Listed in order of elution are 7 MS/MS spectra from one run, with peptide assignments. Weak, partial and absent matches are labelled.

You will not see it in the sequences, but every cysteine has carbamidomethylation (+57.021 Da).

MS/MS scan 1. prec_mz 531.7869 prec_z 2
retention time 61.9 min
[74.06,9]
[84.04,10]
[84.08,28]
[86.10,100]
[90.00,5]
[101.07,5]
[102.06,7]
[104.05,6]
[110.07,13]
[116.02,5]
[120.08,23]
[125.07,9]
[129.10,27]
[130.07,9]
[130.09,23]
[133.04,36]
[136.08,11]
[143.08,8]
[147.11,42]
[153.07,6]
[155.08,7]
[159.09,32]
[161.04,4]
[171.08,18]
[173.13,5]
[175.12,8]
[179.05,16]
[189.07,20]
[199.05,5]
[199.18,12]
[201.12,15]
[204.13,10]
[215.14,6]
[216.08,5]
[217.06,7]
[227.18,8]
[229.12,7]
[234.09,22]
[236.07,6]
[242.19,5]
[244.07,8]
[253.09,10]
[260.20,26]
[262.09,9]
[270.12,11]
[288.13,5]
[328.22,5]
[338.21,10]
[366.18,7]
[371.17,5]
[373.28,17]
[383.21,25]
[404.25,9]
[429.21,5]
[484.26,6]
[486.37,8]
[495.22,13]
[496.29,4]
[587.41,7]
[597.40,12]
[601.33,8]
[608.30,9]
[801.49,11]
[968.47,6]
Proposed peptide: CTWT(fo)ILLK 70%
Ion assignments:
[74.06,9] (immonium T)
[84.04,10] (unassigned)
[84.08,28] (immonium K-NH3)
[86.10,100] (immonium L/I)
[90.00,5] (unassigned)
[101.07,5] (unassigned)
[102.06,7] (unassigned)
[104.05,6] (unassigned)
[110.07,13] (unassigned)
[116.02,5] (unassigned)
[120.08,23] (unassigned)
[125.07,9] (unassigned)
[129.10,27] (y1-H2O)
[130.07,9] (unassigned)
[130.09,23] (y1-NH3)
[133.04,36] (a1)
[136.08,11] (unassigned)
[143.08,8] (unassigned)
[147.11,42] (y1)
[153.07,6] (unassigned)
[155.08,7] (unassigned)
[159.09,32] (immonium W)
[161.04,4] (unassigned)
[171.08,18] (unassigned)
[173.13,5] (unassigned)
[175.12,8] (unassigned)
[179.05,16] (unassigned)
[189.07,20] (unassigned)
[199.05,5] (unassigned)
[199.18,12] (internal IL-CO)
[201.12,15] (unassigned)
[204.13,10] (unassigned)
[215.14,6] (unassigned)
[216.08,5] (unassigned)
[217.06,7] (unassigned)
[227.18,8] (internal IL)
[229.12,7] (unassigned)
[234.09,22] (a2)
[236.07,6] (unassigned)
[242.19,5] (y2-H2O)
[244.07,8] (b2-H2O)
[253.09,10] (unassigned)
[260.20,26] (y2)
[262.09,9] (b2)
[270.12,11] (internal TW-H2O)
[288.13,5] (internal TW)
[328.22,5] (unassigned)
[338.21,10] (unassigned)
[366.18,7] (unassigned)
[371.17,5] (unassigned)
[373.28,17] (y3)
[383.21,25] (unassigned)
[404.25,9] (unassigned)
[429.21,5] (internal WT(fo)I)
[484.26,6] (unassigned)
[486.37,8] (y4)
[495.22,13] (unassigned)
[496.29,4] (unassigned)
[587.41,7] (unassigned)
[597.40,12] (y5-H2O)
[601.33,8] (unassigned)
[608.30,9] (unassigned)
[801.49,11] (y6)
[968.47,6] (unassigned)

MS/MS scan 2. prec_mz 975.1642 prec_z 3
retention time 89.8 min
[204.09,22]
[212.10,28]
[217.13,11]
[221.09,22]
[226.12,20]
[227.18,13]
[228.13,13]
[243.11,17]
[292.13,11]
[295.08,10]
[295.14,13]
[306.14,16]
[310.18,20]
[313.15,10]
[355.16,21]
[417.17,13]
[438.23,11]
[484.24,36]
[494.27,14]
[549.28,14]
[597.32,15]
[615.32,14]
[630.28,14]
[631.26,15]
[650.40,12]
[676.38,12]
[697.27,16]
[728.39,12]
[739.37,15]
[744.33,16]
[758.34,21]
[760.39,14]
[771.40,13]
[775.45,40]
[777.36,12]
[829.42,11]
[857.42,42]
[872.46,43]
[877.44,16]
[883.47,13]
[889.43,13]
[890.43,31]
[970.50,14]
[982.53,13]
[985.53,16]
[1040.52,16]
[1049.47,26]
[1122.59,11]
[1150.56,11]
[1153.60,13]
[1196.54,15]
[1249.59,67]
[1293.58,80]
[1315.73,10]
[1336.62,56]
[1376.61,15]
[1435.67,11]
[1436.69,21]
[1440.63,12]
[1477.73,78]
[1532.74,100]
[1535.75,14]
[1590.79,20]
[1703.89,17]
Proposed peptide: YGAPGGTPQEFILLPEEHITGIYGAYK via the M+2 peak 90%
Molecular formula: C137H201N31O40
Stretches of unproven order: Y1-G2, P4-E10, F11-I12, P15-E17, G21-Y23, G24-A25, Y26-K27
Ion assignments:
[204.09,22] (unassigned)
[212.10,28] (internal PGG)
[217.13,11] (unassigned)
[221.09,22] (b2)
[226.12,20] (internal GAP)
[227.18,13] (unassigned)
[228.13,13] (unassigned)
[243.11,17] (unassigned)
[292.13,11] (b3)
[295.08,10] (unassigned)
[295.14,13] (unassigned)
[306.14,16] (unassigned)
[310.18,20] (y2)
[313.15,10] (internal PGGT)
[355.16,21] (internal PQE)
[417.17,13] (unassigned)
[438.23,11] (y4)
[484.24,36] (unassigned)
[494.27,14] (unassigned)
[549.28,14] (unassigned)
[597.32,15] (unassigned)
[615.32,14] (internal PQEFI)
[630.28,14] (unassigned)
[631.26,15] (unassigned)
[650.40,12] (unassigned)
[676.38,12] (unassigned)
[697.27,16] (unassigned)
[728.39,12] (internal PQEFIL)
[739.37,15] (y13²⁺)
[744.33,16] (unassigned)
[758.34,21] (unassigned)
[760.39,14] (unassigned)
[771.40,13] (y7)
[775.45,40] (unassigned)
[777.36,12] (unassigned)
[829.42,11] (unassigned)
[857.42,42] (unassigned)
[872.46,43] (y8)
[877.44,16] (unassigned)
[883.47,13] (unassigned)
[889.43,13] (unassigned)
[890.43,31] (unassigned)
[970.50,14] (unassigned)
[982.53,13] (y17²⁺)
[985.53,16] (y9)
[1040.52,16] (unassigned)
[1049.47,26] (unassigned)
[1122.59,11] (y10)
[1150.56,11] (unassigned)
[1153.60,13] (unassigned)
[1196.54,15] (unassigned)
[1249.59,67] (unassigned)
[1293.58,80] (unassigned)
[1315.73,10] (unassigned)
[1336.62,56] (unassigned)
[1376.61,15] (unassigned)
[1435.67,11] (unassigned)
[1436.69,21] (unassigned)
[1440.63,12] (unassigned)
[1477.73,78] (y13)
[1532.74,100] (unassigned)
[1535.75,14] (unassigned)
[1590.79,20] (y14)
[1703.89,17] (y15)

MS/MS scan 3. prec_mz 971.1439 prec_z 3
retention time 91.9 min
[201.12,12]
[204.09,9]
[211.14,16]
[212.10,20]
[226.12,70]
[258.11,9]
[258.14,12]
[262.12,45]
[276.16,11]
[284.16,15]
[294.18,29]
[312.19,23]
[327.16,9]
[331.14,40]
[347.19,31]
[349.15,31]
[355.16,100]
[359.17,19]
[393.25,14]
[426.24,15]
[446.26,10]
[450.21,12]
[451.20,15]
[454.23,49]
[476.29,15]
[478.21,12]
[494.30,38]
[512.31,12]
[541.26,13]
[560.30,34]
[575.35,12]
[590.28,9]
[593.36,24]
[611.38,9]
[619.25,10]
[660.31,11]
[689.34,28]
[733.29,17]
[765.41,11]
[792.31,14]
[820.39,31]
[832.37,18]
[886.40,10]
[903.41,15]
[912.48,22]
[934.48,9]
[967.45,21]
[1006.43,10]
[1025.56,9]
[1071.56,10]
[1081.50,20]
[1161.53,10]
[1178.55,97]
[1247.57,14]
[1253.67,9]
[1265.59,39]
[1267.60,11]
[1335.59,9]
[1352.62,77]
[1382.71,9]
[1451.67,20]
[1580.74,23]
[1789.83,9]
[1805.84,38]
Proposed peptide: FNSFPITVTVPQEVSSPNFMENVAEK 99%
Molecular formula: C131H199N31O42S
Peptide ends: one end was not made by the enzyme
Stretches of unproven order: F1-N2, F4-V10, P11-Q12, E25-K26
Ion assignments:
[201.12,12] (internal TV)
[204.09,9] (unassigned)
[211.14,16] (internal PI)
[212.10,20] (internal PN)
[226.12,70] (internal PQ)
[258.11,9] (internal QE)
[258.14,12] (y2-H2O)
[262.12,45] (b2)
[276.16,11] (y2)
[284.16,15] (unassigned)
[294.18,29] (internal PIT-H2O)
[312.19,23] (internal PIT)
[327.16,9] (unassigned)
[331.14,40] (b3-H2O)
[347.19,31] (y3)
[349.15,31] (b3)
[355.16,100] (internal PQE)
[359.17,19] (internal PNF)
[393.25,14] (unassigned)
[426.24,15] (internal TVPQ)
[446.26,10] (y4)
[450.21,12] (unassigned)
[451.20,15] (unassigned)
[454.23,49] (internal VPQE)
[476.29,15] (unassigned)
[478.21,12] (b4-H2O)
[494.30,38] (unassigned)
[512.31,12] (internal PITVT)
[541.26,13] (internal PQEVS)
[560.30,34] (y5)
[575.35,12] (unassigned)
[590.28,9] (unassigned)
[593.36,24] (unassigned)
[611.38,9] (internal PITVTV)
[619.25,10] (internal PNFME)
[660.31,11] (unassigned)
[689.34,28] (y6)
[733.29,17] (internal PNFMEN)
[765.41,11] (unassigned)
[792.31,14] (unassigned)
[820.39,31] (y7)
[832.37,18] (unassigned)
[886.40,10] (unassigned)
[903.41,15] (y16²⁺)
[912.48,22] (unassigned)
[934.48,9] (unassigned)
[967.45,21] (y8)
[1006.43,10] (unassigned)
[1025.56,9] (unassigned)
[1071.56,10] (unassigned)
[1081.50,20] (y9)
[1161.53,10] (y10-NH3)
[1178.55,97] (y10)
[1247.57,14] (y11-H2O)
[1253.67,9] (unassigned)
[1265.59,39] (y11)
[1267.60,11] (unassigned)
[1335.59,9] (y12-NH3)
[1352.62,77] (y12)
[1382.71,9] (unassigned)
[1451.67,20] (y13)
[1580.74,23] (y14)
[1789.83,9] (unassigned)
[1805.84,38] (y16)

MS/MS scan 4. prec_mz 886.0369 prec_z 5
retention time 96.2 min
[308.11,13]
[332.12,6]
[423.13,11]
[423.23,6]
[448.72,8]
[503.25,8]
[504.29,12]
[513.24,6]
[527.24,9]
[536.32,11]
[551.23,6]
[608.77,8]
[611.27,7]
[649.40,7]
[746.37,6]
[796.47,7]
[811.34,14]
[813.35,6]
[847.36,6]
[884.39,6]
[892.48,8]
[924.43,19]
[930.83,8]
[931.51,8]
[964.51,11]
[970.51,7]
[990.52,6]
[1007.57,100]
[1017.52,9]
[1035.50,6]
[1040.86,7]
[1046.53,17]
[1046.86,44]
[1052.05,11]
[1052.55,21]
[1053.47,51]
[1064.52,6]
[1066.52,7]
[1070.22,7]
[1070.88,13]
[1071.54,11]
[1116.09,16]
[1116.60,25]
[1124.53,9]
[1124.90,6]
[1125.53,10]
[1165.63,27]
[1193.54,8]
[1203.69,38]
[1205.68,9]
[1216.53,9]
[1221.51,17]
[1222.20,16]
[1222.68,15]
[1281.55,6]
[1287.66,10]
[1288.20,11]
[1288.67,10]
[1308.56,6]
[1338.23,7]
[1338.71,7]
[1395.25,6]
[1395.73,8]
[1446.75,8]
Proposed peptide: FCDKPYLEYASCTNTMIVKYTRMPNHPVPNFLLTFR via the M+2 peak 90%
Molecular formula: C201H303N51O54S4
Stretches of unproven order: F1-C2, P5-Y6, C12-T13, T15-I17, T21-H26, P27-V28, P29-N30, T34-R36
Ion assignments:
[308.11,13] (b2)
[332.12,6] (unassigned)
[423.13,11] (b3)
[423.23,6] (y3)
[448.72,8] (unassigned)
[503.25,8] (internal PYLE)
[504.29,12] (y8²⁺)
[513.24,6] (unassigned)
[527.24,9] (b8²⁺)
[536.32,11] (y4)
[551.23,6] (b4)
[608.77,8] (b9²⁺)
[611.27,7] (unassigned)
[649.40,7] (y5)
[746.37,6] (unassigned)
[796.47,7] (y6)
[811.34,14] (b6)
[813.35,6] (unassigned)
[847.36,6] (unassigned)
[884.39,6] (unassigned)
[892.48,8] (y22³⁺)
[924.43,19] (b7)
[930.83,8] (unassigned)
[931.51,8] (unassigned)
[964.51,11] (unassigned)
[970.51,7] (y16²⁺)
[990.52,6] (unassigned)
[1007.57,100] (y8)
[1017.52,9] (y25³⁺)
[1035.50,6] (unassigned)
[1040.86,7] (unassigned)
[1046.53,17] (y26³⁺)
[1046.86,44] (y26³⁺ isotope)
[1052.05,11] (y17²⁺)
[1052.55,21] (y17²⁺ isotope)
[1053.47,51] (b8)
[1064.52,6] (unassigned)
[1066.52,7] (unassigned)
[1070.22,7] (y27³⁺)
[1070.88,13] (unassigned)
[1071.54,11] (unassigned)
[1116.09,16] (y18²⁺)
[1116.60,25] (unassigned)
[1124.53,9] (unassigned)
[1124.90,6] (unassigned)
[1125.53,10] (unassigned)
[1165.63,27] (y19²⁺)
[1193.54,8] (unassigned)
[1203.69,38] (y10)
[1205.68,9] (unassigned)
[1216.53,9] (b9)
[1221.51,17] (unassigned)
[1222.20,16] (unassigned)
[1222.68,15] (unassigned)
[1281.55,6] (unassigned)
[1287.66,10] (unassigned)
[1288.20,11] (unassigned)
[1288.67,10] (unassigned)
[1308.56,6] (unassigned)
[1338.23,7] (y22²⁺)
[1338.71,7] (unassigned)
[1395.25,6] (y23²⁺)
[1395.73,8] (unassigned)
[1446.75,8] (unassigned)

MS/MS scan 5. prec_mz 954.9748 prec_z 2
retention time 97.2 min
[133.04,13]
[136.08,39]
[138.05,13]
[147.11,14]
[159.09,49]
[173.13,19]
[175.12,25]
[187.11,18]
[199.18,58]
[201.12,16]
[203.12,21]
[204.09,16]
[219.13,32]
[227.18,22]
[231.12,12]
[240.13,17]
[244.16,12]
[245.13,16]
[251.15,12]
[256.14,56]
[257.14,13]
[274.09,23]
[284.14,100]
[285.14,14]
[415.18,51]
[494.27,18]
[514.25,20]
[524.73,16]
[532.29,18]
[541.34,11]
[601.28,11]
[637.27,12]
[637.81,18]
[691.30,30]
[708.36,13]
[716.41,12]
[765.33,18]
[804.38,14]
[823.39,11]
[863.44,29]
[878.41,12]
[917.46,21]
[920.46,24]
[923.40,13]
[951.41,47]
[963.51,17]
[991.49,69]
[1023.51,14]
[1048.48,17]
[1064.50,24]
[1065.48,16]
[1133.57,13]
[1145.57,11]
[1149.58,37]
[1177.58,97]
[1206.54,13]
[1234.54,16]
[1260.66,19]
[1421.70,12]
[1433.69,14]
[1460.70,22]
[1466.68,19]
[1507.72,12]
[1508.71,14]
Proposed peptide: IIGGQDAAHGAWPWMVSL 90%
Molecular formula: C88H129N23O23S
Peptide ends: one end was not made by the enzyme
Stretches of unproven order: G3-H9, M15-V16, S17-L18
Ion assignments:
[133.04,13] (unassigned)
[136.08,39] (unassigned)
[138.05,13] (unassigned)
[147.11,14] (unassigned)
[159.09,49] (immonium W)
[173.13,19] (unassigned)
[175.12,25] (unassigned)
[187.11,18] (unassigned)
[199.18,58] (a2)
[201.12,16] (y2-H2O)
[203.12,21] (unassigned)
[204.09,16] (unassigned)
[219.13,32] (y2)
[227.18,22] (b2)
[231.12,12] (unassigned)
[240.13,17] (unassigned)
[244.16,12] (unassigned)
[245.13,16] (unassigned)
[251.15,12] (unassigned)
[256.14,56] (unassigned)
[257.14,13] (unassigned)
[274.09,23] (unassigned)
[284.14,100] (unassigned)
[285.14,14] (unassigned)
[415.18,51] (internal PWM)
[494.27,18] (unassigned)
[514.25,20] (internal PWMV)
[524.73,16] (unassigned)
[532.29,18] (unassigned)
[541.34,11] (unassigned)
[601.28,11] (internal PWMVS)
[637.27,12] (unassigned)
[637.81,18] (b13²⁺)
[691.30,30] (unassigned)
[708.36,13] (b8-H2O)
[716.41,12] (unassigned)
[765.33,18] (unassigned)
[804.38,14] (y15-H2O²⁺)
[823.39,11] (unassigned)
[863.44,29] (b9)
[878.41,12] (unassigned)
[917.46,21] (unassigned)
[920.46,24] (b10)
[923.40,13] (unassigned)
[951.41,47] (unassigned)
[963.51,17] (unassigned)
[991.49,69] (b11)
[1023.51,14] (unassigned)
[1048.48,17] (unassigned)
[1064.50,24] (unassigned)
[1065.48,16] (unassigned)
[1133.57,13] (unassigned)
[1145.57,11] (unassigned)
[1149.58,37] (a12)
[1177.58,97] (b12)
[1206.54,13] (unassigned)
[1234.54,16] (unassigned)
[1260.66,19] (unassigned)
[1421.70,12] (unassigned)
[1433.69,14] (unassigned)
[1460.70,22] (b14)
[1466.68,19] (unassigned)
[1507.72,12] (unassigned)
[1508.71,14] (unassigned)

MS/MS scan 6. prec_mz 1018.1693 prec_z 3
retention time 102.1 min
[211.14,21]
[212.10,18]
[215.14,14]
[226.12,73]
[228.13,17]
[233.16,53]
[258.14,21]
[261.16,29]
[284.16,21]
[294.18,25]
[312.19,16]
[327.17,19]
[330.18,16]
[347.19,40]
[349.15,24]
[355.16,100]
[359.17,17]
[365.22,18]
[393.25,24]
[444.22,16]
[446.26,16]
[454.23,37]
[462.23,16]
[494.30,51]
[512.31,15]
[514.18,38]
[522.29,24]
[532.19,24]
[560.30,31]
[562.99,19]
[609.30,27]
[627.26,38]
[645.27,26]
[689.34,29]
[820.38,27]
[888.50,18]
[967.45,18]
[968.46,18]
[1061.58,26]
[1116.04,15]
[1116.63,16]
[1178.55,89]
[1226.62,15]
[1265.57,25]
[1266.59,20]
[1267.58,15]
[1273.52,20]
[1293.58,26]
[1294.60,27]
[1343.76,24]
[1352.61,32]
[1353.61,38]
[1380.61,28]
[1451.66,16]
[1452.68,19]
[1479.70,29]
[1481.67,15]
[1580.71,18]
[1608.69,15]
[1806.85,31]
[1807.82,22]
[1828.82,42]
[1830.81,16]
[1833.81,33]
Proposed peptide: LFNSFPITVTVPQEVSS(fo)PNFMENVAEK 30%; LFNSFPITVTVPQEVS(fo)SPNFMENVAEK 20%; LFNSFPIT(fo)VTVPQEVSSPNFMENVAEK 15%; LFNSFPITVT(fo)VPQEVSSPNFMENVAEK 15%
Ion assignments (first sequence):
[211.14,21] (unassigned)
[212.10,18] (unassigned)
[215.14,14] (unassigned)
[226.12,73] (unassigned)
[228.13,17] (unassigned)
[233.16,53] (a2)
[258.14,21] (y2-H2O)
[261.16,29] (b2)
[284.16,21] (unassigned)
[294.18,25] (internal PIT-H2O)
[312.19,16] (internal PIT)
[327.17,19] (unassigned)
[330.18,16] (unassigned)
[347.19,40] (y3)
[349.15,24] (internal FNS)
[355.16,100] (internal PQE)
[359.17,17] (unassigned)
[365.22,18] (unassigned)
[393.25,24] (unassigned)
[444.22,16] (b4-H2O)
[446.26,16] (y4)
[454.23,37] (internal VPQE)
[462.23,16] (b4)
[494.30,51] (unassigned)
[512.31,15] (unassigned)
[514.18,38] (unassigned)
[522.29,24] (unassigned)
[532.19,24] (unassigned)
[560.30,31] (y5)
[562.99,19] (unassigned)
[609.30,27] (b5)
[627.26,38] (unassigned)
[645.27,26] (unassigned)
[689.34,29] (y6)
[820.38,27] (y7)
[888.50,18] (unassigned)
[967.45,18] (y8)
[968.46,18] (unassigned)
[1061.58,26] (unassigned)
[1116.04,15] (unassigned)
[1116.63,16] (unassigned)
[1178.55,89] (y10)
[1226.62,15] (unassigned)
[1265.57,25] (unassigned)
[1266.59,20] (unassigned)
[1267.58,15] (unassigned)
[1273.52,20] (unassigned)
[1293.58,26] (y11)
[1294.60,27] (unassigned)
[1343.76,24] (unassigned)
[1352.61,32] (unassigned)
[1353.61,38] (unassigned)
[1380.61,28] (y12)
[1451.66,16] (unassigned)
[1452.68,19] (unassigned)
[1479.70,29] (y13)
[1481.67,15] (unassigned)
[1580.71,18] (unassigned)
[1608.69,15] (y14)
[1806.85,31] (unassigned)
[1807.82,22] (unassigned)
[1828.82,42] (unassigned)
[1830.81,16] (unassigned)
[1833.81,33] (y16)

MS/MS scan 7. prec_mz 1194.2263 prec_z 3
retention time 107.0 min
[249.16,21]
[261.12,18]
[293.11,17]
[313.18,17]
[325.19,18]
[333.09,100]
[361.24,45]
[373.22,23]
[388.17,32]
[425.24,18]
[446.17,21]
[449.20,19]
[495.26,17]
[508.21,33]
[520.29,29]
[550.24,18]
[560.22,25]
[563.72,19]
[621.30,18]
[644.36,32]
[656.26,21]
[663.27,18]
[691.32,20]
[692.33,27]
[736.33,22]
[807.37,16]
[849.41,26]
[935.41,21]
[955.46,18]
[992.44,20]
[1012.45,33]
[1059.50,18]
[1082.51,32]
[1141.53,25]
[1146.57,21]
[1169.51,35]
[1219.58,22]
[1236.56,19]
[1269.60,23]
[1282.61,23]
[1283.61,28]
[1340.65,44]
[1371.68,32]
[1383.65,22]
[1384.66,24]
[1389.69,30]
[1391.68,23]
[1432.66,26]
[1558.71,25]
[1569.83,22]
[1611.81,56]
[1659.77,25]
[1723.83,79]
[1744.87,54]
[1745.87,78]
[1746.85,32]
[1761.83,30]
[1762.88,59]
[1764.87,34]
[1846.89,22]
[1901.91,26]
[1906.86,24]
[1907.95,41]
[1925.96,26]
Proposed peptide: NLCGDLYEEEYGVIYPYLGLHTECLW(diox)TIK 35%
Ion assignments:
[249.16,21] (unassigned)
[261.12,18] (unassigned)
[293.11,17] (unassigned)
[313.18,17] (unassigned)
[325.19,18] (unassigned)
[333.09,100] (internal CGD)
[361.24,45] (y3)
[373.22,23] (unassigned)
[388.17,32] (b3)
[425.24,18] (unassigned)
[446.17,21] (unassigned)
[449.20,19] (internal GDLY)
[495.26,17] (unassigned)
[508.21,33] (unassigned)
[520.29,29] (unassigned)
[550.24,18] (unassigned)
[560.22,25] (b5)
[563.72,19] (unassigned)
[621.30,18] (unassigned)
[644.36,32] (unassigned)
[656.26,21] (b6-NH3)
[663.27,18] (unassigned)
[691.32,20] (unassigned)
[692.33,27] (unassigned)
[736.33,22] (unassigned)
[807.37,16] (unassigned)
[849.41,26] (unassigned)
[935.41,21] (unassigned)
[955.46,18] (unassigned)
[992.44,20] (unassigned)
[1012.45,33] (unassigned)
[1059.50,18] (unassigned)
[1082.51,32] (y8)
[1141.53,25] (unassigned)
[1146.57,21] (unassigned)
[1169.51,35] (unassigned)
[1219.58,22] (y9)
[1236.56,19] (unassigned)
[1269.60,23] (unassigned)
[1282.61,23] (unassigned)
[1283.61,28] (unassigned)
[1340.65,44] (unassigned)
[1371.68,32] (y11-H2O)
[1383.65,22] (unassigned)
[1384.66,24] (unassigned)
[1389.69,30] (y11)
[1391.68,23] (unassigned)
[1432.66,26] (unassigned)
[1558.71,25] (unassigned)
[1569.83,22] (unassigned)
[1611.81,56] (unassigned)
[1659.77,25] (unassigned)
[1723.83,79] (unassigned)
[1744.87,54] (y14-H2O)
[1745.87,78] (y14-NH3)
[1746.85,32] (unassigned)
[1761.83,30] (unassigned)
[1762.88,59] (y14)
[1764.87,34] (unassigned)
[1846.89,22] (unassigned)
[1901.91,26] (unassigned)
[1906.86,24] (unassigned)
[1907.95,41] (y15-H2O)
[1925.96,26] (y15)

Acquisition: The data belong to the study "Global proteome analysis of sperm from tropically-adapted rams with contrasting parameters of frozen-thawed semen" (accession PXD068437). Origin (species): Ovis aries. The sample: strain: hair sheep. Protease: trypsin. Analysis was carried out on Q Exactive Plus.